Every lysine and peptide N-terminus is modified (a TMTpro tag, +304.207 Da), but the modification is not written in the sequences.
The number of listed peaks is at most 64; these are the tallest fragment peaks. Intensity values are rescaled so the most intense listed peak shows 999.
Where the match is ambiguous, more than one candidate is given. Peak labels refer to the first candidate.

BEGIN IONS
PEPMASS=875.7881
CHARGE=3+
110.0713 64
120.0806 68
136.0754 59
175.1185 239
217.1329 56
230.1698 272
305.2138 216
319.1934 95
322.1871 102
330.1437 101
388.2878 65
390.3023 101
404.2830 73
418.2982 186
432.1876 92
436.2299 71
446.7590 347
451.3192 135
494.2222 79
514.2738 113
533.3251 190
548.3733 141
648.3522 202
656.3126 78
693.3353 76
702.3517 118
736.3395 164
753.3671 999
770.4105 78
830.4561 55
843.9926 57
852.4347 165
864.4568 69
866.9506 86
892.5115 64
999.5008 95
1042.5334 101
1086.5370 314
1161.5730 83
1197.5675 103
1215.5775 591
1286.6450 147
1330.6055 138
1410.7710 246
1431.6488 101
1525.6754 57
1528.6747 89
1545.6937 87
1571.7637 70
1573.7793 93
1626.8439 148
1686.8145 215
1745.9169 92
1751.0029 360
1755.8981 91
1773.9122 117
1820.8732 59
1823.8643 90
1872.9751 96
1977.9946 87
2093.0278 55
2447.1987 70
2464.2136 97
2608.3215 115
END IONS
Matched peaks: 175.1185 is y(1) +R; 322.1871 is y(2) +F; 436.2299 is y(3) +N; 656.3126 is y(5) +GY; 753.3671 is y(6) +P; 852.4347 is y(7) +V; 999.5008 is y(8) +F; 1086.5370 is y(9) +S; 1215.5775 is y(10) +E; 1330.6055 is y(11) +D; 1431.6488 is y(12) +T; 1545.6937 is y(13) +N; 1977.9946 is y(14) +K; 2093.0278 is y(15) +D; 418.2982 is b(1) +L; 533.3251 is b(2) +D; 648.3522 is b(3) +D; 1410.7710 is b(7); 770.4105 is b(8)++ +E; 1626.8439 is b(9) +S; 1773.9122 is b(10) +F; 1872.9751 is b(11) +V; 736.3395 is y(6)-NH3; 1197.5675 is y(10)-H2O; 1528.6747 is y(13)-NH3; 1755.8981 is b(10)-H2O; 390.3023 is a(1); 1745.9169 is a(10); 432.1876 is int PGYN; 120.0806 is imm. F; 136.0754 is imm. Y; 305.2138 is cleaved tag
Proposed peptide: LDDKNTDESFVPGYNFR
Chance of being right: 0.99
Formula: C105[13C]14H179N25[15N]4O37
Calculated mass: 2624.3368 Da
Mass error: +2.2 ppm
Cleavages seen: 15 of 16
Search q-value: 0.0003
Protein: P2X purinoceptor 7 (P2rx7, Q9Z1M0)
Location: 278-294
Taxon: Mus musculus
Order not shown by the fragments: G13-Y14

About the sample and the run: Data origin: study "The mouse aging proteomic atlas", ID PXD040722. The sample was obtained from Mus musculus. Experimental condition: strain: C57BL/6J; genotype: wild type; mixed in run: ages 6, 15, 24 and 30 months. Enzymatic digestion was performed using trypsin. Mass spectrometer used: Orbitrap Fusion Lumos.